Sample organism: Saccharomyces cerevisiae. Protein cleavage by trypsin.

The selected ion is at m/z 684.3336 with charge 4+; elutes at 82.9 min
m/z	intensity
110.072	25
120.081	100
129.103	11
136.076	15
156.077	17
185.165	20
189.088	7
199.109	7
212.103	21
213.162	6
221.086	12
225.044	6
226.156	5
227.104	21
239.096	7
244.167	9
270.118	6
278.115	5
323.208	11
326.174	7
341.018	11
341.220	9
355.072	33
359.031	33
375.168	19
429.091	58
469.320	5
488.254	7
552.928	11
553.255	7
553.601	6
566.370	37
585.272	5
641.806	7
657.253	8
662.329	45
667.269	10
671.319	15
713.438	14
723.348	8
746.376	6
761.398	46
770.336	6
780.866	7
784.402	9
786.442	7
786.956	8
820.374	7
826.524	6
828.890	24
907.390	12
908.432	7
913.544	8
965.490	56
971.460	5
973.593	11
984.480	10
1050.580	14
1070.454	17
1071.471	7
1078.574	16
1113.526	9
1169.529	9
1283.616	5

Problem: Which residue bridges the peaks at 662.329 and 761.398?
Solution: It works out to 99.069, which fits valine (V) (residue mass 99.068).

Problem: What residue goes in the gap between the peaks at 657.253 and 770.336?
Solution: The observed gap, 113.083, agrees with the residue mass of leucine or isoleucine (L/I), 113.084.

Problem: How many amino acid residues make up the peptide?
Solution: Its length is 22 residues.

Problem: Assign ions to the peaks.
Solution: 110.072 [immonium H], 120.081 [immonium F], 136.076 [immonium Y], 156.077 [y1], 185.165 [int. LV-CO], 212.103 [int. PN], 213.162 [int. LV], 270.118 [y2], 278.115 [int. NY], 375.168 [int. PNY], 488.254 [int. LPNY], 552.928 [y13³⁺], 585.272 [y9²⁺], 641.806 [y10²⁺], 657.253 [y5], 662.329 [b5], 723.348 [y11²⁺], 761.398 [b6], 770.336 [y6], 820.374 [y13-NH3²⁺], 828.890 [y13²⁺], 907.390 [y7], 965.490 [b8], 1050.580 [a9], 1070.454 [y8], 1078.574 [b9], 1169.529 [y9]

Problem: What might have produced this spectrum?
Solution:
  RLNYDVFGLPNYLVYHIEEENH (confidence 0.99)

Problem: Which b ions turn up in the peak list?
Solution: b5, b6, b8 and b9.

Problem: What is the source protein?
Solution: Mannan polymerase complexes subunit MNN9 (MNN9, P39107), residues 374 to 395.